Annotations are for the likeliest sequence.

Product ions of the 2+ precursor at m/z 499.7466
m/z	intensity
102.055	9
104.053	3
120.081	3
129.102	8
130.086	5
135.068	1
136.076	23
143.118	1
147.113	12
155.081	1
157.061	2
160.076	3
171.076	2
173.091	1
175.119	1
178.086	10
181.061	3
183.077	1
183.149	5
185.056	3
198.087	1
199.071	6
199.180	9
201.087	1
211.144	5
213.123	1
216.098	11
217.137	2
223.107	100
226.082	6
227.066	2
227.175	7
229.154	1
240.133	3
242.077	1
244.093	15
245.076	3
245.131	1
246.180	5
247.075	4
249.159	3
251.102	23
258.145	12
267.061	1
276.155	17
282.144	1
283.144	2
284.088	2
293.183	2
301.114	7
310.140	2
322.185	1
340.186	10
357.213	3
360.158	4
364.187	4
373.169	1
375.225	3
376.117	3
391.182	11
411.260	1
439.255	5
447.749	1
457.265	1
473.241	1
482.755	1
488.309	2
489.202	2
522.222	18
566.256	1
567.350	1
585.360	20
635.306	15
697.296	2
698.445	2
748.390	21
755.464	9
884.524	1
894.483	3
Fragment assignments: 147.113 = y1 +K | 276.155 = y2 +E | 391.182 = y3 +D | 522.222 = y4 +M | 635.306 = y5 +I | 748.390 = y6 +L | 251.102 = b2 +SY | 364.187 = b3 +L | 129.102 = y1-H2O | 130.086 = y1-NH3 | 258.145 = y2-H2O | 373.169 = y3-H2O | 223.107 = a2 | 199.180 = int(LI-CO) | 217.137 = int(IM-CO) | 227.066 = int(DE-H2O) | 227.175 = int(LI) | 245.076 = int(DE) | 245.131 = int(IM) | 247.075 = int(MD) | 360.158 = int(IMD) | 376.117 = int(MDE) | 473.241 = int(LIMD) | 489.202 = int(IMDE) | 102.055 = immonium E | 104.053 = immonium M | 136.076 = immonium Y
Ranked matches: {"SYLIMDEK": 0.99}
Matched intensity: 64% | Measured neutral mass: 997.479 Da

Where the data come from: Enzyme: trypsin. Fragmentation was carried out by HCD, with Q Exactive HF as the instrument.